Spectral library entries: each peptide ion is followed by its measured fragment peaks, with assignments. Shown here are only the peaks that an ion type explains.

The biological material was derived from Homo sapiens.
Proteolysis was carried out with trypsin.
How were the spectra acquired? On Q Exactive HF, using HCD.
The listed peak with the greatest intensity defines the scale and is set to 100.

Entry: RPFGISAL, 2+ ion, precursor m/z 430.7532
[120.081,43%] <imm. F>
[132.102,100%] <y1>
[203.139,38%] <y2>
[254.161,12%] <b2>
[320.683,15%] <b6-H2O²⁺>
[458.250,33%] <b4>
[543.341,32%] <a5>
[571.335,37%] <b5>
[630.373,18%] <a6>
[640.357,54%] <b6-H2O>
[658.366,55%] <b6>
[701.410,83%] <a7>
[729.404,62%] <b7>
Assignment confidence: high

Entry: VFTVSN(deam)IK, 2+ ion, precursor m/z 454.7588
[120.081,84%] <imm. F>
[129.102,100%] <y1-H2O>
[130.087,22%] <y1-NH3>
[147.113,34%] <y1>
[219.149,44%] <a2>
[247.144,10%] <b2>
[260.197,23%] <y2>
[403.184,9%] <int TVSN(deam)>
[462.257,12%] <y4>
[561.327,9%] <y5>
[662.372,37%] <y6>
[791.427,6%] <y7-H2O>
[809.447,13%] <y7>
Assignment confidence: high

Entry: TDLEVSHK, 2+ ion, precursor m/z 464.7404
[102.055,23%] <imm. E>
[110.072,64%] <imm. H>
[129.102,73%] <y1-H2O>
[130.087,31%] <y1-NH3>
[147.113,48%] <y1>
[189.087,70%] <a2>
[201.123,41%] <int DL-CO>
[215.139,21%] <int LE-CO>
[217.082,100%] <b2>
[225.099,23%] <int SH>
[229.117,23%] <int DL>
[243.133,24%] <int LE>
[266.161,21%] <y2-H2O>
[284.172,37%] <y2>
[356.703,20%] <y6²⁺>
[371.204,45%] <y3>
[470.272,57%] <y4>
[581.305,25%] <y5-H2O>
[599.314,70%] <y5>
[712.399,89%] <y6>
[827.426,27%] <y7>
Assignment confidence: high

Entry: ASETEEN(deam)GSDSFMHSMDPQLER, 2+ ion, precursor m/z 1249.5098
[175.119,12%] <y1>
[304.160,3%] <y2>
[371.156,2%] <b4-H2O>
[417.243,2%] <y3>
[500.198,3%] <b5-H2O>
[625.335,2%] <y5-NH3>
[642.357,100%] <y5>
[757.385,6%] <y6>
[762.280,4%] <b7>
[868.872,6%] <y15²⁺>
[888.431,4%] <y7>
[926.380,2%] <y16²⁺>
[975.457,16%] <y8>
[990.914,3%] <y17²⁺>
[1055.424,2%] <y18²⁺>
[1105.953,3%] <y19²⁺>
[1112.516,16%] <y9>
[1240.511,7%] <precursor-H2O²⁺>
[1243.561,7%] <y10>
[1390.618,2%] <y11>
[1477.652,6%] <y12>
[1495.560,2%] <a14>
[1523.542,4%] <b14>
[1592.654,2%] <y13>
[1610.598,2%] <b15>
[1736.747,5%] <y15>
[1838.658,3%] <b17-H2O>
[1839.613,2%] <b17-NH3>
[1851.742,2%] <y16>
[1856.666,17%] <b17>
Assignment confidence: high